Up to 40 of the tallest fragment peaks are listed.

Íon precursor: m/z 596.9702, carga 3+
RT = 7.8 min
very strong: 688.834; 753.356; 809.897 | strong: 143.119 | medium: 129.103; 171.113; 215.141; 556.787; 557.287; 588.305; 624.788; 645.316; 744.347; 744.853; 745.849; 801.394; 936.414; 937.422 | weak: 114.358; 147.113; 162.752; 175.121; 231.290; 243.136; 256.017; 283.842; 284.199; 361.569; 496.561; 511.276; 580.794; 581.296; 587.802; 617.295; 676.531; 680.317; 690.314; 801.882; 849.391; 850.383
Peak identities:
147.113: y1 +K
580.794: y9(2+)
645.316: y10(2+) +E
688.834: y11(2+) +S
753.356: y12(2+) +E
809.897: y13(2+) +L
171.113: b2 +GI
284.199: b3 +L
129.103: y1-18
680.317: y11-17(2+)
744.347: y12-18(2+)
801.394: y13-17(2+)
143.119: a2
215.141: int(LE-28)
243.136: int(LE)
744.853: y12-18(2+) isotope
Matches:
1. GILESESNREQENRK	probable
Modified residues: none
Elemental formula: C71H121N25O29
Calculated monoisotopic mass: 1787.8762 Da
Error: +7.0 ppm
Share of listed intensity explained: 72%
Protein: PD-(D/E)XK nuclease family transposase (DEACI_0120, A0A8S0WKN4)
Position in protein: 40-54
Protein's organism: Acididesulfobacillus acetoxydans

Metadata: The sample was taken from Acididesulfobacillus acetoxydans. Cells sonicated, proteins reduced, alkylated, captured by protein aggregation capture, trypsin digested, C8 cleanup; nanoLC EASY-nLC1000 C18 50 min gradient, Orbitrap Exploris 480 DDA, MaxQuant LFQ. Recorded for this sample: strain: DSM 29876; material: cells; medium: anoxic basal medium with glycerol and yeast extract; time: mid-exponential phase; treatment: nitrate as electron acceptor (20 mM nitrate). The sample was digested using trypsin. Instrument and fragmentation method: Orbitrap Exploris 480, HCD.